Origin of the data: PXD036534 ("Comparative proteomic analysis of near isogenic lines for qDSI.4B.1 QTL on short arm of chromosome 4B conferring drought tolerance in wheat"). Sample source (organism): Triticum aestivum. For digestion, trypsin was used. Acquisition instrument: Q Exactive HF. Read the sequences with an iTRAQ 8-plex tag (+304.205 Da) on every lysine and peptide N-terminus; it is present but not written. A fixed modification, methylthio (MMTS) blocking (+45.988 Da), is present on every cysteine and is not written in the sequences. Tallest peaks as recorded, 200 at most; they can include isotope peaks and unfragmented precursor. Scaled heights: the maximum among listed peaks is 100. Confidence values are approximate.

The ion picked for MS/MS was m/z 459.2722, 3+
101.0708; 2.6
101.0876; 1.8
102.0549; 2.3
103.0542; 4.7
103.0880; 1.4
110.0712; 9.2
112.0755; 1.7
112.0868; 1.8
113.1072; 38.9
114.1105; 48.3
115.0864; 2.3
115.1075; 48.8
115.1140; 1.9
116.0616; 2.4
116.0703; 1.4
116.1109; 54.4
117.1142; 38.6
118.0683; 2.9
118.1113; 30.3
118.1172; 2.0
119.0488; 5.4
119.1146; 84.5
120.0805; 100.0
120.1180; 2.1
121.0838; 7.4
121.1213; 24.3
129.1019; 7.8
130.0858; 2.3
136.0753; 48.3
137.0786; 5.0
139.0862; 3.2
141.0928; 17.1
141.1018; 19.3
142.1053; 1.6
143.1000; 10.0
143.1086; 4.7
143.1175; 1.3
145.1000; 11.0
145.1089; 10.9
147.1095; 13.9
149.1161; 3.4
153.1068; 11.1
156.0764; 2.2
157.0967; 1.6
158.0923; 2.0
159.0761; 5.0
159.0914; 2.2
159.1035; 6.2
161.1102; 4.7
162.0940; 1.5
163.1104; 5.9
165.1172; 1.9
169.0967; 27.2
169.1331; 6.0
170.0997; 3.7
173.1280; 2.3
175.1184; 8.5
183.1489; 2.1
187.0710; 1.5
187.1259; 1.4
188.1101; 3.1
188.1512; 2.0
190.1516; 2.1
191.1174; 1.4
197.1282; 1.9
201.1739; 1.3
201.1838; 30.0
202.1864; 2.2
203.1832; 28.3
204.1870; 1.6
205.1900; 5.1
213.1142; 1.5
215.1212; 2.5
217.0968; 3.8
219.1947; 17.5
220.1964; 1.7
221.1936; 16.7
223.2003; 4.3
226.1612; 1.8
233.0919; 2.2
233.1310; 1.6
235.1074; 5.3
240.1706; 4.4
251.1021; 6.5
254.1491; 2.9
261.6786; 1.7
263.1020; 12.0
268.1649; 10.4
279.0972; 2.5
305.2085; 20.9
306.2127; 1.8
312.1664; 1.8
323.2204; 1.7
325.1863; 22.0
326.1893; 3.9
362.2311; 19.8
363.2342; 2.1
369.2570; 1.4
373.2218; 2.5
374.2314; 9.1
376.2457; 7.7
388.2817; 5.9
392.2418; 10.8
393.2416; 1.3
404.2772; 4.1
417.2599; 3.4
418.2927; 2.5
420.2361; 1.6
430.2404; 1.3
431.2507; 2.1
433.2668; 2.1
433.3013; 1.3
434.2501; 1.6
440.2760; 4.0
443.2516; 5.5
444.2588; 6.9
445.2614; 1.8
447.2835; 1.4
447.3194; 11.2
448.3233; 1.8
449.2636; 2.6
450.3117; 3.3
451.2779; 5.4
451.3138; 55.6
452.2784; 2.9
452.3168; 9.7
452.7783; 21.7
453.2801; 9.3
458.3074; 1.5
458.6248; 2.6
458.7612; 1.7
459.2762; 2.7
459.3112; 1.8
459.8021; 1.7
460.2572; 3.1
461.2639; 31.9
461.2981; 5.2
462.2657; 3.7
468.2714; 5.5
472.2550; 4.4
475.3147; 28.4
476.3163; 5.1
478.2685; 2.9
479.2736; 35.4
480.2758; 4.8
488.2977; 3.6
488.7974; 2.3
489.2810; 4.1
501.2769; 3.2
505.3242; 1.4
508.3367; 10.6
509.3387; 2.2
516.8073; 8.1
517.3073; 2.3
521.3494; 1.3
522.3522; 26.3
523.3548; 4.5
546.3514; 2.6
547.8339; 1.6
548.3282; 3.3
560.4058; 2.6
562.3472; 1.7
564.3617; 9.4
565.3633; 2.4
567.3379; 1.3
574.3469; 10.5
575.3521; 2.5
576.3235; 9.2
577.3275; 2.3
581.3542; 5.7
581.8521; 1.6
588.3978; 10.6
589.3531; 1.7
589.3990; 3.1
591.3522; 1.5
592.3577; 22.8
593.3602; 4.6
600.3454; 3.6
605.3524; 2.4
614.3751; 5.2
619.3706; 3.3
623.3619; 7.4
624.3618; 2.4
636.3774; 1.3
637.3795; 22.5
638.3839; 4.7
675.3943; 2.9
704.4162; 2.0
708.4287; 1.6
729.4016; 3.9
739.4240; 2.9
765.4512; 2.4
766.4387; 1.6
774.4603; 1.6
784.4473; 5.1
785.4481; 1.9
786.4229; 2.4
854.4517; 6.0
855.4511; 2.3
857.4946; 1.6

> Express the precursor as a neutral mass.
First m/z − 1.00728, then × 3: 1374.795 Da.

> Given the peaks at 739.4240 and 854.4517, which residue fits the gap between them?
The peaks are 115.0277 apart, matching aspartate (D) with residue mass 115.0269.

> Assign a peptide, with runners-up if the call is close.
* SSIFDAK 99%

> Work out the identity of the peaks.
119.1146 = reporter; 451.3138 = y1; 116.1109 = reporter; 115.1075 = reporter; 114.1105 = reporter; 113.1072 = reporter; 117.1142 = reporter; 479.2736 = b2; 461.2639 = b2-H2O; 118.1113 = reporter; 522.3522 = y2; 121.1213 = reporter; 592.3577 = b3; 637.3795 = y3; 305.2085 = intact tag; 392.2418 = b1; 574.3469 = b3-H2O; 452.3168 = y1 isotope; 564.3617 = a3; 854.4517 = b5; 451.2779 = a2; 784.4473 = y4; 480.2758 = b2 isotope; 638.3839 = y3 isotope; 593.3602 = b3 isotope; 523.3548 = y2 isotope; 462.2657 = b2-H2O isotope; 619.3706 = y3-H2O; 452.2784 = a2 isotope; 739.4240 = b4; 449.2636 = y5 2+; 575.3521 = b3-H2O isotope; 565.3633 = a3 isotope; 855.4511 = b5 isotope; 120.1180 = reporter; 118.1172 = reporter; 115.1140 = reporter; 785.4481 = y4 isotope; 306.2127 = intact tag isotope; 226.1612 = y1 2+; 261.6786 = y2 2+; 766.4387 = y4-H2O; 505.3242 = y2-NH3; 393.2416 = b1 isotope

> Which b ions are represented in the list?
b1, b2, b3, b4 and b5.

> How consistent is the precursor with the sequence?
Calc. m/z 459.2729, error -1.5 ppm.

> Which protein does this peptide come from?
Glyceraldehyde-3-phosphate dehydrogenase (GAPC6, A0A3B6PM88), residues 315 to 321 (not unique: other genes encoding it, 12).